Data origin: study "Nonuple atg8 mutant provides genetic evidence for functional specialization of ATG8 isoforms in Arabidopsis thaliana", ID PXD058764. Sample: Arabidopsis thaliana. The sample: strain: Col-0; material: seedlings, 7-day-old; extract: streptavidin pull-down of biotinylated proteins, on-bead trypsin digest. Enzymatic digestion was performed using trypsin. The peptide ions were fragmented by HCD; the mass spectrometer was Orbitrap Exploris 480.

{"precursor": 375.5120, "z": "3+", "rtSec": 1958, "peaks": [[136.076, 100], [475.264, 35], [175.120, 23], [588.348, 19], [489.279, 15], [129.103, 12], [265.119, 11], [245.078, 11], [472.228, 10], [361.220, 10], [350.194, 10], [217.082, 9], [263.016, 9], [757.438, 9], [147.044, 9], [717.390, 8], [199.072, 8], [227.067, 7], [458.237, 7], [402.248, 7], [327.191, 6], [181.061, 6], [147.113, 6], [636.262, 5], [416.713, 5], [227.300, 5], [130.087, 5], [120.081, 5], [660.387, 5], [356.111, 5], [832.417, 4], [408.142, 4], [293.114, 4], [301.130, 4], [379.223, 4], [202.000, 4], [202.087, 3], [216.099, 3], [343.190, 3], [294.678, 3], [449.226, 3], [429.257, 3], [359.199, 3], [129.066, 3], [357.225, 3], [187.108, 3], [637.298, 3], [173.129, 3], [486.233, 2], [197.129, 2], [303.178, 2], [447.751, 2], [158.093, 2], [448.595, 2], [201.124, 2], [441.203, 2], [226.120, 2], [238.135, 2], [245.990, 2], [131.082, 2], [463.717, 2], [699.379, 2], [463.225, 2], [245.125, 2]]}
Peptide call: YEDEINK[Carboxymethyl]R
Conf.: 0.75
Not ruled out: none of these (confidence 0.25)
Precursor neutral mass: 1123.514 Da
Annotated peaks: 136.076 = immonium Y | 158.093 = y1-NH3 | 175.120 = y1 | 217.082 = int ED-CO | 227.067 = int ED-H2O | 238.135 = y3++ | 245.078 = int ED | 265.119 = a2 | 293.114 = b2 | 294.678 = y4++ | 350.194 = y5-H2O++ | 359.199 = y5++ | 361.220 = y2 | 408.142 = b3 | 416.713 = y6++ | 458.237 = y3-NH3 | 472.228 = y7-H2O++ | 475.264 = y3 | 588.348 = y4 | 699.379 = y5-H2O | 717.390 = y5 | 832.417 = y6